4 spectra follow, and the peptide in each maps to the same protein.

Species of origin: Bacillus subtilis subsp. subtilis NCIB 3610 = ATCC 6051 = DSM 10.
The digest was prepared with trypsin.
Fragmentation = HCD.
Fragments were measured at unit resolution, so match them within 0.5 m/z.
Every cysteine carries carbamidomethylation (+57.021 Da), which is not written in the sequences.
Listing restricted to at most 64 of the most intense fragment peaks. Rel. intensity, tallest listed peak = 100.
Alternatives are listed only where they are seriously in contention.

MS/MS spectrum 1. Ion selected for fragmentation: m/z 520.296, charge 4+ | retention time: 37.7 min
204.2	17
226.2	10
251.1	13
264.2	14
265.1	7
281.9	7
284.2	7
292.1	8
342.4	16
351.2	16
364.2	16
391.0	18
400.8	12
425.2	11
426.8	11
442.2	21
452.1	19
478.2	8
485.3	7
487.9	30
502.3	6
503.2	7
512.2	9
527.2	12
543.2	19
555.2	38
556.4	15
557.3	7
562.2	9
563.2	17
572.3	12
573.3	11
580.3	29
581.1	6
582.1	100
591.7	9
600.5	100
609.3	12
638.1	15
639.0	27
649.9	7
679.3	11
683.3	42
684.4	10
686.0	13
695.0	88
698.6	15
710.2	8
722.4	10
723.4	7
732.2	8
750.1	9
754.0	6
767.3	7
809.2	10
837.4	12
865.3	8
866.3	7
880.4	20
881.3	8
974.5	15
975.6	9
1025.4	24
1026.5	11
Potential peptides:
1. DRLGIQPVPQHDIAIHLR | 99%
Marked peaks: 342.4 b6++, 391.0 b7++, 400.8 y10+++, 425.2 y3, 442.2 b4, 487.9 y8++, 555.2 b5, 556.4 b5 isotope, 600.5 y10++, 609.3 y5, 649.9 y11++, 679.3 b12++, 683.3 b6, 684.4 b6 isotope, 698.6 y12++, 722.4 y6, 837.4 y7, 974.5 y8, 975.6 y8 isotope

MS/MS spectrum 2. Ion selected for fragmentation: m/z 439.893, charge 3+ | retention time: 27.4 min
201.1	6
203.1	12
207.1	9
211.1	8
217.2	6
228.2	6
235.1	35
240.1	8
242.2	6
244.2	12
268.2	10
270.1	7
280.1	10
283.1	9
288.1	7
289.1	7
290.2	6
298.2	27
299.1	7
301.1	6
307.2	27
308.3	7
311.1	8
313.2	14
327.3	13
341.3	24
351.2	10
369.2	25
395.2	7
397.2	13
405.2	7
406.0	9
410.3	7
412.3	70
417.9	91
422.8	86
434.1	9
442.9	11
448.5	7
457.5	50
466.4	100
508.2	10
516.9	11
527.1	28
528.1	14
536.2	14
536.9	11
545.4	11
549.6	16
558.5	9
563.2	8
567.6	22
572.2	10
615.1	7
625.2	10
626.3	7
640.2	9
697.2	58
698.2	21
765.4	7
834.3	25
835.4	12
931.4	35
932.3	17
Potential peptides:
1. ALTTPHGLGYCK | 99%
Marked peaks: 307.2 y2, 369.2 b4-H2O, 417.9 y7++, 434.1 precursor-H2O+++, 466.4 y8++, 516.9 y9++, 527.1 y4, 640.2 y5, 697.2 y6, 698.2 y6 isotope, 834.3 y7, 835.4 y7 isotope, 931.4 y8, 932.3 y8 isotope

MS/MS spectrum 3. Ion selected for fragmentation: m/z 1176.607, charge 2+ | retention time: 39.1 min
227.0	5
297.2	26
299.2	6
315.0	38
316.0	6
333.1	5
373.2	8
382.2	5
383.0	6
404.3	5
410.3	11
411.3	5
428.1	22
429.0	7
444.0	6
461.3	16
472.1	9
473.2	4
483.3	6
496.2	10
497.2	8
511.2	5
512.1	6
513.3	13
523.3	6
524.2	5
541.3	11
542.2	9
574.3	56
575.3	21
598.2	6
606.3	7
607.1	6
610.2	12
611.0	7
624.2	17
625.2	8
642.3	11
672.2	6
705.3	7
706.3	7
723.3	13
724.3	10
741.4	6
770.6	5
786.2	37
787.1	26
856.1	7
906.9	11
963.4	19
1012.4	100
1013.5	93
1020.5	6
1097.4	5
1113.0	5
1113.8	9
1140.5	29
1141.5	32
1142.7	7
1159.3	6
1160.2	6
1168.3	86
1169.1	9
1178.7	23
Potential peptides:
1. EGQLLTVNEEVKPEPDLGASAR | 99%
Marked peaks: 315.0 b3, 333.1 y3, 428.1 b4, 429.0 b4 isotope, 444.0 y5-NH3, 461.3 y5, 513.3 a5, 523.3 b5-H2O, 541.3 b5, 574.3 y6, 575.3 y6 isotope, 624.2 b6-H2O, 642.3 b6, 672.2 y7-NH3, 723.3 b7-H2O, 741.4 b7, 786.2 y8, 906.9 y17++, 963.4 y18++, 1012.4 y10, 1140.5 y11

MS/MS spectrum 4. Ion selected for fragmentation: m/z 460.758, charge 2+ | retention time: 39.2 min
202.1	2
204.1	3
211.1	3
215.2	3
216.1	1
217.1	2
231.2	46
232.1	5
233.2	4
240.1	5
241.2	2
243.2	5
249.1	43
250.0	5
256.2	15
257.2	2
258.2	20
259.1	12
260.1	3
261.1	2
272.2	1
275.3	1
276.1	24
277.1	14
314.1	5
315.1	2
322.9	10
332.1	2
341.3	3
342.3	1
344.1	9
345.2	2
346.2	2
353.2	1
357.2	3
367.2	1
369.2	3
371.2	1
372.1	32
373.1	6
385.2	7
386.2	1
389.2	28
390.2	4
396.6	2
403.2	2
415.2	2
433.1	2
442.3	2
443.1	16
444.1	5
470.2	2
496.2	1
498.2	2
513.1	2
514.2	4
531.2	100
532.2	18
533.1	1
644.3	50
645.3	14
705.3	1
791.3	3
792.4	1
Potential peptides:
1. EFLAALEK | 99%
Marked peaks: 249.1 a2, 258.2 y2-H2O, 276.1 y2, 322.9 y6++, 372.1 b3-H2O, 389.2 y3, 443.1 b4-H2O or y4-NH3, 513.1 y5-H2O, 531.2 y5, 644.3 y6, 791.3 y7, 792.4 y7 isotope

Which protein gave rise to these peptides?
Phenolic acid decarboxylase (bsdC, P94405).

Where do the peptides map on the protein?
EFLAALEK (8-15), EGQLLTVNEEVKPEPDLGASAR (16-37), DRLGIQPVPQHDIAIHLR (172-189), ALTTPHGLGYCK (368-379).

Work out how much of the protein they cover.
13% coverage, from 60 of 473 residues.